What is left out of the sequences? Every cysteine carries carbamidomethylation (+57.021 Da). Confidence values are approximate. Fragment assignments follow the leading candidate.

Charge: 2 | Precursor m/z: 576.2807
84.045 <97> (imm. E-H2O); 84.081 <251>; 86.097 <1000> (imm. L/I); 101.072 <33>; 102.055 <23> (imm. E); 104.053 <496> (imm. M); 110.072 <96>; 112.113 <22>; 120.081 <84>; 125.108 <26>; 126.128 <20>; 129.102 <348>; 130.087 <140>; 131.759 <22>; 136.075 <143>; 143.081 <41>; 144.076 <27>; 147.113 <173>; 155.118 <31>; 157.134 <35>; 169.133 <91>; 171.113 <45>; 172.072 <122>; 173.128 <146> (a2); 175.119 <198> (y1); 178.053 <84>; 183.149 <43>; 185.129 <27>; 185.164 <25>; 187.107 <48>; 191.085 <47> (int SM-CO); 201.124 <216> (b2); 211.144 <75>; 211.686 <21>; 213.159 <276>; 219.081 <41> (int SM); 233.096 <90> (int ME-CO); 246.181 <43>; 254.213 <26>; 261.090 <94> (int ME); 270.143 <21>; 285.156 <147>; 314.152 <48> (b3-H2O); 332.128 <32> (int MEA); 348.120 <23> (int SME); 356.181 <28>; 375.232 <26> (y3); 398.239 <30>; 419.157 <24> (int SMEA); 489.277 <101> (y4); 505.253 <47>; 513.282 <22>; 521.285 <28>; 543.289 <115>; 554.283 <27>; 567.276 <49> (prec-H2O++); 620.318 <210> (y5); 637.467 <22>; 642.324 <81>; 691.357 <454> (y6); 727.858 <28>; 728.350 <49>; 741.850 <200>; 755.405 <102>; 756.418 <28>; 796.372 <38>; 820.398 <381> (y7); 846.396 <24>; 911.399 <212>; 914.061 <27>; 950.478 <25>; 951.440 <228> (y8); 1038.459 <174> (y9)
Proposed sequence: LSMEAMNSIR
Match confidence: confident
Other candidates: nothing close
Modifications: none
Chemical formula: C46H82N14O16S2
Precursor error: -0.5 ppm
Matched intensity: 53%
Observed mass: 1150.547 Da
Order taken from the database: S8-I9

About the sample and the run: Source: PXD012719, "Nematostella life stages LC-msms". Sample: Nematostella vectensis. The proteins underwent trypsin digestion. Measurements were performed with Q Exactive as the instrument. Where isotope peaks gave a fragment's charge, it was converted to its singly charged m/z.